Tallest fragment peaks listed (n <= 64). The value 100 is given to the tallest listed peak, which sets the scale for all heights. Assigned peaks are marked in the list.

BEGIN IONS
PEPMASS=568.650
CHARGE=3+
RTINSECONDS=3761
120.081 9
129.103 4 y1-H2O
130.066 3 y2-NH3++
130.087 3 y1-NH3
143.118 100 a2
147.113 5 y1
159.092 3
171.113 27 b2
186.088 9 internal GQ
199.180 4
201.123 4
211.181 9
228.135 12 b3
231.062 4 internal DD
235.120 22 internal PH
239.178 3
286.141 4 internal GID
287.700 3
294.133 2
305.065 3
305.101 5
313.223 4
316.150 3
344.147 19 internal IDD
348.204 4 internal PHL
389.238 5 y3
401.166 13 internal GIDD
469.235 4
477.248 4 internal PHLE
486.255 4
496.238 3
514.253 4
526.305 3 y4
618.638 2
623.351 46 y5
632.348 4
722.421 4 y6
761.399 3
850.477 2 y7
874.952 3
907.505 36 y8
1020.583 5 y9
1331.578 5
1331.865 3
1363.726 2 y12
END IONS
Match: GLGIDDLIGQVPHLEK [0.99]
Chemical formula: C76H126N20O24 | Monoisotopic mass: 1702.9254 Da | Explained intensity: 80% | Backbone bonds with an ion: 11 of 15 | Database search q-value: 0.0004 | Protein: Glutamate--cysteine ligase (SMACR_03225, A0A8S8ZUE6) | Protein positions: 672-687

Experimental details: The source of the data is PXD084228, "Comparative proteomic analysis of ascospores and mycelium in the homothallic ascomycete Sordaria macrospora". The sample comes from Sordaria macrospora. Sample details: genotype: wild type; medium: SWG medium. The protease here was trypsin. Mass spectrometer Q Exactive HF, fragmentation HCD.